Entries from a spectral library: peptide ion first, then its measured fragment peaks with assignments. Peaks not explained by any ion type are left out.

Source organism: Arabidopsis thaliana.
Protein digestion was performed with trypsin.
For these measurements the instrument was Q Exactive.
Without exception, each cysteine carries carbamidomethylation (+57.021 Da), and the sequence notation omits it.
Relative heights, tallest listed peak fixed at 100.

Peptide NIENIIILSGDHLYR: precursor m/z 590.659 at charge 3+
357.177 23 b3
424.207 8 y7++
470.263 9 internal IENI
480.752 15 y8++
537.295 12 y9++
588.328 30 y4
593.831 13 y10++
760.379 22 y6
847.408 73 y7
960.494 96 y8
1073.578 100 y9
1186.664 51 y10
Estimated probability: 0.95

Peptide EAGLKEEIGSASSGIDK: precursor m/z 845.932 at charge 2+
500.272 7 internal LKEE
519.285 10 y5
606.308 12 y6
610.315 13 b6-H2O
628.328 8 b6
660.840 23 y13++
745.899 19 y15++
757.376 7 b7
781.411 9 y16++
803.387 5 y9-H2O
821.402 43 y9
836.927 100 precursor-H2O++
870.455 8 b8
934.493 27 y10
1320.674 42 y13
Estimated probability: 0.99

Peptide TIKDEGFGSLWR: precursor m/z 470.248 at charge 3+
474.285 28 y3
561.317 30 y4
597.801 20 y10++
600.326 13 y5-H2O
618.338 100 y5
644.326 23 b6
Estimated probability: 0.99

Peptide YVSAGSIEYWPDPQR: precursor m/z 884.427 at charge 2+
400.235 53 y3
612.315 31 y5
798.389 24 y6
961.455 32 y7
1090.503 55 y8
1203.578 23 y9
1290.614 17 y10
1347.642 64 y11
1418.678 20 y12
1505.709 100 y13
Estimated probability: 0.99

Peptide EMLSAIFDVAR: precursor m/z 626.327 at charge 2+
345.224 20 y3
460.258 9 y4
607.327 45 y5
720.407 43 y6
791.444 42 y7
878.476 100 y8
991.554 53 y9
Estimated probability: 0.99